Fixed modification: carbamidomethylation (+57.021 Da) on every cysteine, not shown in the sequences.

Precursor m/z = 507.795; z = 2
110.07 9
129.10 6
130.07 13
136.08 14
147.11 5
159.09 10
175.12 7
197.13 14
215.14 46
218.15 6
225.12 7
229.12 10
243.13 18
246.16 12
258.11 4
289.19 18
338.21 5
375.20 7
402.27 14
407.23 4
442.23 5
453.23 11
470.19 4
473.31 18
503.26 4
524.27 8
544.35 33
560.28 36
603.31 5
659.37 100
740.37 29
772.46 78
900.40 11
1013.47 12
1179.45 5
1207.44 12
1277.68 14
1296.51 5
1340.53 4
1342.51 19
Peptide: ELLDAAIAAK
Confidence: 0.99
Modifications: none
Formula: C45H79N11O15
Calculated mass: 1013.5757 Da
Explained intensity: 60%
Measured neutral mass: 1013.575 Da
Residues whose order the peaks leave open: E1-L2
Ions assigned: 147.11 = y1 +K, 218.15 = y2 +A, 289.19 = y3 +A, 402.27 = y4 +I, 473.31 = y5 +A, 544.35 = y6 +A, 659.37 = y7 +D, 772.46 = y8 +L, 243.13 = b2 +EL, 129.10 = y1-H2O, 225.12 = b2-H2O, 338.21 = b3-H2O, 453.23 = b4-H2O, 524.27 = b5-H2O, 215.14 = a2, 229.12 = internal-LD, 258.11 = internal-DAA

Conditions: Digestion protease: trypsin. MS instrument: Orbitrap Fusion Lumos. Where isotope peaks gave a fragment's charge, it was converted to its singly charged m/z.